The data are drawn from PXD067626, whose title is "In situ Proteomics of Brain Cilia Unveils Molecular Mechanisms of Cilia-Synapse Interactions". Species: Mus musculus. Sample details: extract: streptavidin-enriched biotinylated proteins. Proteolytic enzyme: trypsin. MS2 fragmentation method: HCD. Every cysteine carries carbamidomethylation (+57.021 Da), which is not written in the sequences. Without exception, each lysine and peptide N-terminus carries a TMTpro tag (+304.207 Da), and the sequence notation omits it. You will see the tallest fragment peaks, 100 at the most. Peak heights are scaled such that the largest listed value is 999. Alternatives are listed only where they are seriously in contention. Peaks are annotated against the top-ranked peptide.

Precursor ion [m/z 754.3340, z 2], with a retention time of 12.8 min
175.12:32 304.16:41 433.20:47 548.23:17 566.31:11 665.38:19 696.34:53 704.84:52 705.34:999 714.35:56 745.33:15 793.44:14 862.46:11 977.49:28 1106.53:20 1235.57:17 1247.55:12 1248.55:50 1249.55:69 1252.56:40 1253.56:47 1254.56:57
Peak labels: 175.12 y1 +R, 304.16 y2 +E, 433.20 y3 +E, 548.23 y4 +D, 566.31 b3 +SSS, 665.38 b4 +V, 793.44 b5 +Q, 862.46 b6-H3PO4, 977.49 b7-H3PO4, 1106.53 b8-H3PO4, 1235.57 b9-H3PO4, 705.34 p-H3PO4++, 745.33 p-H2O++
Sequence: SSSVQS(ph)DEER (99%)
Modified residues: phosphorylation on S6; Chemical formula: C50[13C]7H96N15[15N]2O28P; Calculated monoisotopic mass: 1506.6524 Da; Mass error: +0.7 ppm; Share of listed intensity explained: 74%; Bond coverage: 7 of 9; Protein match: Transmembrane protein 163 (Tmem163, Q8C996)